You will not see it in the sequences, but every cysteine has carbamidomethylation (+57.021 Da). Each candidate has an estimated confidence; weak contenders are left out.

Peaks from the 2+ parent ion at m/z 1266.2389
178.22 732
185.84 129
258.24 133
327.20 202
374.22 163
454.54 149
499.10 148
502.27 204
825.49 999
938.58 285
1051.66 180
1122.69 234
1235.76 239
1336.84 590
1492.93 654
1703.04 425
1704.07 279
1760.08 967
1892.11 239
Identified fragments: 825.49 -> y7, 1760.08 -> y17, 1492.93 -> y14, 1336.84 -> y12, 1703.04 -> y16, 938.58 -> y8, 1235.76 -> y11, 1122.69 -> y10, 502.27 -> y4, 327.20 -> b3, 1051.66 -> y9, 374.22 -> y3
Match: VLNVNTMGPIGVTLALLPLLQQAR, 99%
Matched intensity: 74%
Backbone bonds with an ion: 12 of 23
Taxon: Homo sapiens
Observed mass: 2530.463 Da

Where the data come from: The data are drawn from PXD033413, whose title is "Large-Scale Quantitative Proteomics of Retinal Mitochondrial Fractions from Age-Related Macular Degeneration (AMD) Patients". Derived from Homo sapiens. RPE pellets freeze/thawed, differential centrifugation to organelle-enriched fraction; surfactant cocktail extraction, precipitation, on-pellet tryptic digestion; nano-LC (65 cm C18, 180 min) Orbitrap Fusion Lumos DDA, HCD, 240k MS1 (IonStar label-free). Experimental condition: material: retinal pigment epithelium, organelle-enriched fraction; clinical group: no AMD (Minnesota Grading System stage 1). Proteolysis was carried out with trypsin. Instrument = Orbitrap Fusion Lumos.